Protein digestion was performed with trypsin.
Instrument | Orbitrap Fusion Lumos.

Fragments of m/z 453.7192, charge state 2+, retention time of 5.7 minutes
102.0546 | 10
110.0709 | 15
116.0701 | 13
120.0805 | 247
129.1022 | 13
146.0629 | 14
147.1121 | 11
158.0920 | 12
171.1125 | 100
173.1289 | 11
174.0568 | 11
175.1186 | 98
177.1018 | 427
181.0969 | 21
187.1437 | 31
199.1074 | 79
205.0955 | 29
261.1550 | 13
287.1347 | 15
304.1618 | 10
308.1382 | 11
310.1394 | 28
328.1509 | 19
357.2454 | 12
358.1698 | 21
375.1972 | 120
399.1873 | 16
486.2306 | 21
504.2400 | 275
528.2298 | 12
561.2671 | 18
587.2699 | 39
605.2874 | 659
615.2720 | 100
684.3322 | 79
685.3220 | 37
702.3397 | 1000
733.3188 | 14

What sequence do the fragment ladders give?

Charge 2+ and m/z 453.7192 put the neutral mass of the precursor at 905.424 Da.

For the y series, read from the C-terminus and start from water plus a proton (19.018):
y1 175.1186: +156.1008 = R
y2 304.1618: +129.0432 = E
y3 375.1972: +71.0354 = A
y4 504.2400: +129.0428 = E
y5 605.2874: +101.0474 = T
y6 702.3397: +97.0523 = P
Going from the last y ion to the whole peptide (MH+): 204.09 = maybe F + G; order not shown

Combined: [gap 204.09]PTEAER. These steps give only the mass of each gap.

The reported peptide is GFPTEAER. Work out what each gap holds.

204.09: GF, 204.090 by calculation
Calculated mass 905.424 Da; observed 905.424 Da.

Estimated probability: 0.99
Peak labels:
  102.0546 Imm-E
  120.0805 Imm-F
  158.0920 y1-NH3
  171.1125 int PT-CO
  175.1186 y1
  177.1018 a2
  181.0969 int PT-H2O
  199.1074 int PT
  205.0955 b2
  287.1347 y2-NH3
  304.1618 y2
  310.1394 int PTE-H2O
  328.1509 int PTE
  358.1698 y3-NH3
  375.1972 y3
  399.1873 int PTEA
  486.2306 y4-H2O
  504.2400 y4
  528.2298 int PTEAE
  605.2874 y5
  684.3322 y6-H2O
  702.3397 y6